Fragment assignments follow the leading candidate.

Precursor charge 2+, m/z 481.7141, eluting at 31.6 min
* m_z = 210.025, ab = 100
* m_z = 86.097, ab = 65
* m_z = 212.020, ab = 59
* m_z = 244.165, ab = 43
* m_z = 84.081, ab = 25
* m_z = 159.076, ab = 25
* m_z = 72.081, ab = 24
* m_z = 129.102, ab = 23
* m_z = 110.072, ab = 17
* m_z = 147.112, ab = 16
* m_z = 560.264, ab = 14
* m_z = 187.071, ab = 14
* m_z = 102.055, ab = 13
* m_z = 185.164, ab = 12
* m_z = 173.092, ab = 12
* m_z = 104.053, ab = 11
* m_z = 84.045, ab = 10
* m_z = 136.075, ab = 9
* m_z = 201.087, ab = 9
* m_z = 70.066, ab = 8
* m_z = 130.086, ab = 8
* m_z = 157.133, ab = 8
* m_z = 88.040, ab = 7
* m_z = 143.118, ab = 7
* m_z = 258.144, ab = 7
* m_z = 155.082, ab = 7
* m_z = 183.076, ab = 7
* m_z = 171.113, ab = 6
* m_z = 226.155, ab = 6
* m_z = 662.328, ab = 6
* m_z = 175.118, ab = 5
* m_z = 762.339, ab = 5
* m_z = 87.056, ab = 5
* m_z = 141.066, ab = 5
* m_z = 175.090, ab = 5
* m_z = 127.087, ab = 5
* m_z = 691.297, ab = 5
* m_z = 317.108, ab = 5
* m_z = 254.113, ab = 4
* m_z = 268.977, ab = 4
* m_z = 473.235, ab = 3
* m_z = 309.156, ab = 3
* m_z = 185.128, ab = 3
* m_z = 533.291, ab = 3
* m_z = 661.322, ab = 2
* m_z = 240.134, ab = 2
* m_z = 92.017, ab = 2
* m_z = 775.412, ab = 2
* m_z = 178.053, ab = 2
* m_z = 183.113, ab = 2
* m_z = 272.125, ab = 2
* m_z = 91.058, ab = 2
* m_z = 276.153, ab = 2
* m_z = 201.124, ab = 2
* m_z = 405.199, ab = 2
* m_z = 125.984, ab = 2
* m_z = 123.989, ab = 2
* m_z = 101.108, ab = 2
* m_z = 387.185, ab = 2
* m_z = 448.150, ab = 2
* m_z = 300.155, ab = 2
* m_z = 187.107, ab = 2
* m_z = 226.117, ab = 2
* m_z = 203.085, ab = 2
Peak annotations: 244.165: y2; 84.081: immonium K-NH3; 129.102: y1-H2O; 147.112: y1; 560.264: y5; 102.055: a1; 173.092: a2; 104.053: immonium M; 84.045: immonium E-H2O; 201.087: b2; 70.066: immonium P; 130.086: y1-NH3; 88.040: immonium D; 183.076: b2-H2O; 226.155: y2-H2O; 762.339: y7; 87.056: immonium N; 691.297: y6; 317.108: int SND; 254.113: b3-H2O; 473.235: y4; 272.125: b3; 101.108: immonium K; 448.150: int MSND
Peptide matches:
1. EAAMSNDPK (near certain, 99%)
Mods: none | Calculated mass: 961.4175 Da | Mass error: -4.0 ppm | Intensity explained: 36% | Cleavages seen: 6 of 8 | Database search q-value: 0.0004 | Stretches of unproven order: E1-A2, N6-D7
Probable co-eluting peptide: DALEKEEK, charge 2, m/z 481.25; its peaks: 187.071: b2; 276.153: y2; 300.155: b3; 405.199: y3; 533.291: y4; 775.412: y6

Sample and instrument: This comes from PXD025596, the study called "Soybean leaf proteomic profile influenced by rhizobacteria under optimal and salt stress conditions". organism=Glycine max. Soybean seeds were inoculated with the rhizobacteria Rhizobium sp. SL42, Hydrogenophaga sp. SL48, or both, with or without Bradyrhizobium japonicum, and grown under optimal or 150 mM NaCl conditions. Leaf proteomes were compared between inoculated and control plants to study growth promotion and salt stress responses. The sample: material: leaf; setting: growth chamber, vermiculite; time: 28 days after planting. Proteins were cut into peptides with trypsin. Measured on Q Exactive HF.